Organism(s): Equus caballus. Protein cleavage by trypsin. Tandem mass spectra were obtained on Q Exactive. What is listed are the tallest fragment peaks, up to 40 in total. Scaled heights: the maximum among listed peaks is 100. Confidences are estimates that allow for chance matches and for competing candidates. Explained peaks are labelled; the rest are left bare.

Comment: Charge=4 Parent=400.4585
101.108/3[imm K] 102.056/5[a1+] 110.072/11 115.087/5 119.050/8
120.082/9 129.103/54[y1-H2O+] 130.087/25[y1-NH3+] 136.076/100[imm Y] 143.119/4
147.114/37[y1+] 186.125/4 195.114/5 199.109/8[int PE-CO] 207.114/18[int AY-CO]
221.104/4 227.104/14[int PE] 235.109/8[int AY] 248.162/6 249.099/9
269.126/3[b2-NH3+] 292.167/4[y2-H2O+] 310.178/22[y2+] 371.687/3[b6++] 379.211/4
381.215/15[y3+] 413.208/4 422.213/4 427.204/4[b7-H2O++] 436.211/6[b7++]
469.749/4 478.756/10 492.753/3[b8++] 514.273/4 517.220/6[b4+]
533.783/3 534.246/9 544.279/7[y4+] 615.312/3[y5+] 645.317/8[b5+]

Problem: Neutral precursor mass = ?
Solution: The expression (m/z − 1.00728) × 4 evaluates to 1597.805 Da.

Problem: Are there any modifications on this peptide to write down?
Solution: Yes, the peptide has carbamidomethylation on C4.

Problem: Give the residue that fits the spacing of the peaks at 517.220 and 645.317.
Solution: Spacing 128.097 -> lysine (K), residue mass 128.095.

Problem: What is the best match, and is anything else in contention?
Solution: ERAC(+57.02)KPEIAYAYK (0.99)

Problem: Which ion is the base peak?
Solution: The identity of the m/z 136.076 peak is imm Y: the immonium ion of tyrosine.

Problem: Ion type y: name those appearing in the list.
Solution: y1, y2, y3, y4 and y5.

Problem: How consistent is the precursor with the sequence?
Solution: The theoretical m/z is 400.4553, which gives an error of +7.9 ppm.

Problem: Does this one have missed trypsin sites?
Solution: 1 skipped, after R2.